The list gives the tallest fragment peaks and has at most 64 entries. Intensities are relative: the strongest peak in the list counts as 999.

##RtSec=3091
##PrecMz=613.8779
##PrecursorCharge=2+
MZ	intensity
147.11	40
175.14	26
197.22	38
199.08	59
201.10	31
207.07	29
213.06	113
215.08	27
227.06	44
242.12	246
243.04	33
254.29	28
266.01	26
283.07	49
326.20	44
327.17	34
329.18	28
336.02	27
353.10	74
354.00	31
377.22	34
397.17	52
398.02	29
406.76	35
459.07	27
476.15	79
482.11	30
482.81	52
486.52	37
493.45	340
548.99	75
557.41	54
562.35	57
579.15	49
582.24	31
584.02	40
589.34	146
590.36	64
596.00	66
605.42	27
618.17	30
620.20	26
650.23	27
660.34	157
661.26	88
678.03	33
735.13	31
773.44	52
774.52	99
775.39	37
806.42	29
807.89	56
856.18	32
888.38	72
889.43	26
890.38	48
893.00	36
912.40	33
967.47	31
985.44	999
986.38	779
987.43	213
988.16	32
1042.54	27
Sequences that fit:
* LKPDIAIVTTR	confident, 99%
Mods: none | Calculated monoisotopic mass: 1225.7394 Da | Matched intensity: 59% | Protein's organism: Filifactor alocis | Precursor neutral mass: 1225.741 Da
Marked peaks: 175.14 y1, 377.22 y3, 476.15 y4, 589.34 y5, 660.34 y6, 773.44 y7, 888.38 y8, 985.44 y9, 493.45 y9 2+, 242.12 b2, 967.47 y9-H2O, 590.36 y5 iso1, 661.26 y6 iso1, 889.43 y8 iso1, 986.38 y9 iso1

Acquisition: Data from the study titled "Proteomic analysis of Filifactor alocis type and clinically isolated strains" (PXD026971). Sample: Filifactor alocis. Sample details: material: cells; medium: fastidious anaerobe agar; time: 3 days; extract: tryptic digest (PreOmics iST). The peptides result from digestion with trypsin. Run on Orbitrap Fusion, fragmented with HCD. Fragment tolerance: 0.5 m/z.